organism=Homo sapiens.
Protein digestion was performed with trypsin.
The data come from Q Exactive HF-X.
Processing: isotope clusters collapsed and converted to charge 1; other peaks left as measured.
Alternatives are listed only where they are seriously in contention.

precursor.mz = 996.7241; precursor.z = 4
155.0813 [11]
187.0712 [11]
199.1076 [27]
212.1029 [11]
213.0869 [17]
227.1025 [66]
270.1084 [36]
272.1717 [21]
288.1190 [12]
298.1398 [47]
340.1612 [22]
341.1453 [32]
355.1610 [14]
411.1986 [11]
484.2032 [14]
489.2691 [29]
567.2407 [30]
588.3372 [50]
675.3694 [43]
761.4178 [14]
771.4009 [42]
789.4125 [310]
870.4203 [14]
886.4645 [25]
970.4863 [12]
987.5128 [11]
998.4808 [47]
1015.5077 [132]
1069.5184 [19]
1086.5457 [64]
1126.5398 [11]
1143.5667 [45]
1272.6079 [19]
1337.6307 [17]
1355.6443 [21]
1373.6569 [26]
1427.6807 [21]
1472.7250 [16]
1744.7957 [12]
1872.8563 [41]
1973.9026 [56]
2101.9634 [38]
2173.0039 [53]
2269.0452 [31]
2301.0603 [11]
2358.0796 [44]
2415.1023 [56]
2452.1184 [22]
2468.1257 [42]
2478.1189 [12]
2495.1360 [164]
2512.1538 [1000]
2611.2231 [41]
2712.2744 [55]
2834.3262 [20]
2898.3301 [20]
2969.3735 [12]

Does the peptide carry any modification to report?
Yes, this peptide carries a TMT 6/10/11-plex tag on the N-terminus.

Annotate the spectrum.
272.1717,y2
870.4203,y7
1427.6807,y12
1744.7957,y15
1872.8563,y17
1973.9026,y18
2101.9634,y19
2173.0039,y20
2301.0603,y21
2358.0796,y22
2415.1023,y23
2512.1538,y24
2611.2231,y25
2712.2744,y26
2898.3301,y28
2969.3735,y29
489.2691,b2
588.3372,b3
675.3694,b4
789.4125,b5
886.4645,b6
1015.5077,b7
1086.5457,b8
1143.5667,b9
1272.6079,b10
1373.6569,b11
1472.7250,b12
2495.1360,y24-NH3
771.4009,b5-H2O
998.4808,b7-NH3
1069.5184,b8-NH3
1126.5398,b9-NH3
1355.6443,b11-H2O
761.4178,a5
987.5128,a7
155.0813,int(PG)
187.0712,int(GE)
199.1076,int(PE-CO)
212.1029,int(NP)
227.1025,int(PE)
270.1084,int(GET-H2O)
288.1190,int(GET)
298.1398,int(PEA)
340.1612,int(PGGQ)
341.1453,int(NPE)
355.1610,int(PEAG)
411.1986,int(PGGQA)
484.2032,int(PEAGE)

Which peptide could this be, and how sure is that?
[TMT6plex]-MQVSNPEAGETVPGGQAQTGASTESGRQEWSSTHPR
Assignment confidence: 98%

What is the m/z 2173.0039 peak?
mz=2173.0039; ion=y20; description=the last 20 residues (AQTGASTESGRQEWSSTHPR), charge 1+